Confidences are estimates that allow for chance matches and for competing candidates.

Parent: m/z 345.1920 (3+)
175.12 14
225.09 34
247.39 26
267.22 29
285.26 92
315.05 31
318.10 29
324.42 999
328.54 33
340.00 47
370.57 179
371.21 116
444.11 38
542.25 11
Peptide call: M(ox)FPTIRPR 0.90
Elemental formula: C46H76N14O11S
Mass error: +0.3 ppm
Share of listed intensity explained: 16%
Bond coverage: 3 of 7
Neutral mass: 1032.554 Da
Residues whose order the peaks leave open: P3-P7
Matched peaks:
175.12  y1
370.57  y6++
444.11  y7++
267.22  a2

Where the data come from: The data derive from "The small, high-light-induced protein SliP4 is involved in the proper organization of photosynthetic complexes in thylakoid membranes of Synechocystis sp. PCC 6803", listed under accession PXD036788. This sample is of Synechocystis sp. PCC 6803 origin. The sample was digested using trypsin. Acquisition instrument: LTQ Orbitrap Velos. Expect fragment mass errors of up to 0.5 m/z.